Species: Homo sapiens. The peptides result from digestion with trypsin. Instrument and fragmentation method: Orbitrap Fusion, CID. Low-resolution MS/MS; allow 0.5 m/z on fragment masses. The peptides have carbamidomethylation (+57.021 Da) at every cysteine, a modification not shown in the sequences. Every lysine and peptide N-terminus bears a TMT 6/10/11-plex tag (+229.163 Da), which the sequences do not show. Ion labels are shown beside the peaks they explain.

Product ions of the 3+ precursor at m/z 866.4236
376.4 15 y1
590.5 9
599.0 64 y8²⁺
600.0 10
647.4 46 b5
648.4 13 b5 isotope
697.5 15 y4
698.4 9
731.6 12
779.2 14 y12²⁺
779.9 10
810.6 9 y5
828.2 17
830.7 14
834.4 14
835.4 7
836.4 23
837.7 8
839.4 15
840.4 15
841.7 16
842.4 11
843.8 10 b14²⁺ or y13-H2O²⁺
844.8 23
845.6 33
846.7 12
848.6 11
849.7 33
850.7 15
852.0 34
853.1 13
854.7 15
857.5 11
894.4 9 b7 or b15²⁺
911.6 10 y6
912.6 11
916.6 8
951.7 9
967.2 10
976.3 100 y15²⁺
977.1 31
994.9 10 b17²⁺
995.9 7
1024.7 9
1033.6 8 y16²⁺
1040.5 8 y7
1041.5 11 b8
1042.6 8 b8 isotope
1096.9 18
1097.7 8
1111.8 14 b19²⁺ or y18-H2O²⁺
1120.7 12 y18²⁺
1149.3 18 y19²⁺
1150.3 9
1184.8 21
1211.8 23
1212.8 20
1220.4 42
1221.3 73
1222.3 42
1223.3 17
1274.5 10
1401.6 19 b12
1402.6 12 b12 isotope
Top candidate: AGSSDSCFSGTDRETLSSFK - 99%
Bond coverage: 12 of 19; From protein: Pecanex-like protein 3 (PCNX3, Q9H6A9); Protein's organism: Homo sapiens; Precursor neutral mass: 2596.249 Da